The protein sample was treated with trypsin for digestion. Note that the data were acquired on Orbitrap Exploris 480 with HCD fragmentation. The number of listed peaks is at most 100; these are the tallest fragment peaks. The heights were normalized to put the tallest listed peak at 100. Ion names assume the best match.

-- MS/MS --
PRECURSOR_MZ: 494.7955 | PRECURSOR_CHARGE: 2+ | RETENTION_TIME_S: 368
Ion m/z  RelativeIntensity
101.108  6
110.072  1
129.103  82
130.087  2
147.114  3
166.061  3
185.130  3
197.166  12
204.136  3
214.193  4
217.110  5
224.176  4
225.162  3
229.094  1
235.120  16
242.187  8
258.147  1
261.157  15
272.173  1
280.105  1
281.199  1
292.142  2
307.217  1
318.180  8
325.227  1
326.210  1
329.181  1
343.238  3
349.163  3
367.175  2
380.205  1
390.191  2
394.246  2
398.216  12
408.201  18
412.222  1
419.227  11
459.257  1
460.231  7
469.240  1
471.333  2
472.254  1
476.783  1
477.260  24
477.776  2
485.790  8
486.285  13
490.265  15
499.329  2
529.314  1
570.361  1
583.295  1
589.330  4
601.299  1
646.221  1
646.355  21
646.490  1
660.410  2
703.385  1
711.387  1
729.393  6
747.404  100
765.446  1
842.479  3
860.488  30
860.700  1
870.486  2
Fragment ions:
y9+	747.404
y1-H2O+	129.103
y10+	860.488
y8+	646.355
y3+	261.157
y6+	490.265
parent-NH3++	486.285
y5+	419.227
parent-H2O++	485.790
b2+	242.187
y4+	318.180
y9-H2O+	729.393
a1+	101.108
b2-H2O+	224.176
y7+	589.330
a2+	214.193
b10+	842.479
b3+	343.238
y1+	147.114
y2+	204.136
b2-NH3+	225.162
y1-NH3+	130.087
b5+	499.329
a5+	471.333
TGV internal	258.147
b6+	570.361
y6-H2O+	472.254
b3-H2O+	325.227
b3-NH3+	326.210
Top hit: KITGVATGGGK
Match probability: 0.99
Also possible: n/a
Modifications: none | Formula: C42H77N13O14 | Calculated mass: 987.5713 Da | Explained intensity: 72% | Source protein: ATP-dependent zinc metalloprotease FtsH (ftsH, A0A4V0YQY1)